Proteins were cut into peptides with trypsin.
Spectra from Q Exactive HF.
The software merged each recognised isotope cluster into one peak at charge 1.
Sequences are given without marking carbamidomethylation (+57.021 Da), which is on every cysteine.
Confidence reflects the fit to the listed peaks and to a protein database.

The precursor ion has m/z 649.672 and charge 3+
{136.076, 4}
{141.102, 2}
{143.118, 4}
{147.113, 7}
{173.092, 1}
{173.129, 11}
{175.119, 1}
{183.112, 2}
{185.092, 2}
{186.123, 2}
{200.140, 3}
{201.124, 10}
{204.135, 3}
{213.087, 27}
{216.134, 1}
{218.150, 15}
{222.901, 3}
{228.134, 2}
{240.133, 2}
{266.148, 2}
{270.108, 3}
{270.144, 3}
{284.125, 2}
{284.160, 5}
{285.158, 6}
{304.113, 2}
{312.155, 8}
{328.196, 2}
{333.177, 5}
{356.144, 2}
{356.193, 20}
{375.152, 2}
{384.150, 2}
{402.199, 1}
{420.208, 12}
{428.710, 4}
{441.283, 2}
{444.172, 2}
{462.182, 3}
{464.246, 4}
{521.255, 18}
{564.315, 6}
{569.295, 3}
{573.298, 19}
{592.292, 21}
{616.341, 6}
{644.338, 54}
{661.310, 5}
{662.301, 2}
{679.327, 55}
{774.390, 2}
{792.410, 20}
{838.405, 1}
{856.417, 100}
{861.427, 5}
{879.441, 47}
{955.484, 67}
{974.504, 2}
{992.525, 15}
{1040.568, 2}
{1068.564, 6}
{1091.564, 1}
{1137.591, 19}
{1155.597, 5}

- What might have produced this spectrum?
  * RTVSEAPDVLSLSATSDAK (near certain)

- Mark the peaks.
  147.113  y1
218.150  y2
333.177  y3
420.208  y4
521.255  y5
592.292  y6
679.327  y7
792.410  y8
879.441  y9
992.525  y10
573.298  b5
644.338  b6
856.417  b8
428.710  b8(2+)
955.484  b9
1068.564  b10
1155.597  b11
200.140  y2-H2O
201.124  y2-NH3
402.199  y4-H2O
661.310  y7-H2O
662.301  y7-NH3
774.390  y8-H2O
861.427  y9-H2O
974.504  y10-H2O
838.405  b8-H2O
1137.591  b11-H2O
569.295  b11-H2O(2+)
616.341  a6
1040.568  a10
173.092  internal AT
185.092  internal PD-CO
213.087  internal PD
284.125  internal APD
304.113  internal TSD
312.155  internal PDV
375.152  internal ATSD